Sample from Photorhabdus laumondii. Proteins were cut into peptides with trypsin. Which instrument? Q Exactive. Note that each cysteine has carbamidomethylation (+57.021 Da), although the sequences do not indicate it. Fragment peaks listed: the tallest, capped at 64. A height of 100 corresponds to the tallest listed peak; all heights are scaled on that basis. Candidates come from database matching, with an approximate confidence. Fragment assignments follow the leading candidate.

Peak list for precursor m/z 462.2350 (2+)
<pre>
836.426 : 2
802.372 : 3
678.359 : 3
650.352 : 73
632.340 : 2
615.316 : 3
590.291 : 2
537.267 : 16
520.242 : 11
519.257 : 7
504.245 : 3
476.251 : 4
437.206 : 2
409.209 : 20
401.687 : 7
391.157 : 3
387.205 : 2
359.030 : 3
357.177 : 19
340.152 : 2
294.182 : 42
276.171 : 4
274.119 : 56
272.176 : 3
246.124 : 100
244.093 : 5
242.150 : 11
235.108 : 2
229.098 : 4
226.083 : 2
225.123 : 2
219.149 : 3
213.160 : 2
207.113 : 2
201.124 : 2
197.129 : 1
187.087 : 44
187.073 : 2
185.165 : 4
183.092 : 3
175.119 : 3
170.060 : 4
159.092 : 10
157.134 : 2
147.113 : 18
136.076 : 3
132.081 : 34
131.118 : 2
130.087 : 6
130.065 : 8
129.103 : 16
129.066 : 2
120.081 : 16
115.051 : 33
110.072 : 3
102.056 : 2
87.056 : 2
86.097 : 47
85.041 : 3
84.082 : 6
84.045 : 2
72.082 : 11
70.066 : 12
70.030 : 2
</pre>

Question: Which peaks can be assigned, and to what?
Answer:
y1 +K: 147.11
y2 +F: 294.18
y3 +D: 409.21
y4 +Q: 537.27
y5 +L: 650.35
y6 +W: 836.43
b2 +SW: 274.12
b3 +L: 387.21
y1-H2O: 129.10
y1-NH3: 130.09
y2-H2O: 276.17
y4-H2O: 519.26
y4-NH3: 520.24
y5-H2O: 632.34
a2: 246.12
int LQ: 242.15
int QD: 244.09
int LQD: 357.18
int QDF: 391.16
int LQDF: 504.25
immonium Q-NH3: 84.05
immonium K-NH3: 84.08
immonium L/I: 86.10
immonium F: 120.08
immonium W: 159.09

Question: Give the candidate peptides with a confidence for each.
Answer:
1. SWLQDFK, 99%

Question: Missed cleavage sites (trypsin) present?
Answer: There are none.